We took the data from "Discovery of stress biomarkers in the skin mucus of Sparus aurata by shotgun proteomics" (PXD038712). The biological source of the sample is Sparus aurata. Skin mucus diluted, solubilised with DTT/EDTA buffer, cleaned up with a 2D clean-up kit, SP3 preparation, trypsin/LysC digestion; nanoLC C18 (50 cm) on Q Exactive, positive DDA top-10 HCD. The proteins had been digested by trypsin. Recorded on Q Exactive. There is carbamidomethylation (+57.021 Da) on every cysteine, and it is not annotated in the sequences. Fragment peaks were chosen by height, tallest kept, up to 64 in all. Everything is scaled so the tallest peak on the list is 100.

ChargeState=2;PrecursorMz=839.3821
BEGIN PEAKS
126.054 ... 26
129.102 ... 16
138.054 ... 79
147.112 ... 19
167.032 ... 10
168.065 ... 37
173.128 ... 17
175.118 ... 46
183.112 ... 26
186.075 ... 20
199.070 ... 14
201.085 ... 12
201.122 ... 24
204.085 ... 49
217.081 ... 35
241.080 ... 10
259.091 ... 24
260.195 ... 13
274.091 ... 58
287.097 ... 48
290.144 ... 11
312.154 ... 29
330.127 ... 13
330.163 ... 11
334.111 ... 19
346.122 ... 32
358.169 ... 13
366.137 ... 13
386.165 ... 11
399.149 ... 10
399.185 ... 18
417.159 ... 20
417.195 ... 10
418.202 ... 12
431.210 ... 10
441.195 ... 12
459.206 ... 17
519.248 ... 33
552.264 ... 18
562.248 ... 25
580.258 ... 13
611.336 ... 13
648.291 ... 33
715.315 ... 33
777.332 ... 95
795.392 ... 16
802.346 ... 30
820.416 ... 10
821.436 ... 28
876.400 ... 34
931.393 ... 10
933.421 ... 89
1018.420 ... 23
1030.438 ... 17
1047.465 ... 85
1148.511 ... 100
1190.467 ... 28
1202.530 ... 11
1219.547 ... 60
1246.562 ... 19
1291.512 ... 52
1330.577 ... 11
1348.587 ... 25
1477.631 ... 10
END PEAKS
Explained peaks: 173.128 is a2; 175.118 is y1; 183.112 is b2-18; 199.070 is internal-SE-18; 201.085 is internal-EA; 201.122 is b2; 217.081 is internal-SE; 241.080 is internal-EE-18; 259.091 is internal-EE; 290.144 is y2; 312.154 is b3-18; 330.127 is internal-EEA; 330.163 is b3; 346.122 is internal-SEE; 417.159 is internal-SEEA; 418.202 is y3; 431.210 is a4; 441.195 is b4-18; 459.206 is b4; 519.248 is y4; 648.291 is y5; 777.332 is y6; 802.346 is b8; 876.400 is y7; 933.421 is y8; 1030.438 is y9-17; 1047.465 is y9; 1148.511 is y10; 1202.530 is y11-17; 1219.547 is y11; 1330.577 is y12-18; 1348.587 is y12; 1477.631 is y13
Proposed sequence: LSEEATNGVEETQDR
Probability correct: 99%
Modifications: none | Elemental formula: C66H108N20O31 | Theoretical neutral mass: 1676.7489 Da | Precursor error: +0.4 ppm | Bond coverage: 13 of 14 | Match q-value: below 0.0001 | Organism: Sparus aurata | Residues the ladder does not order: L1-S2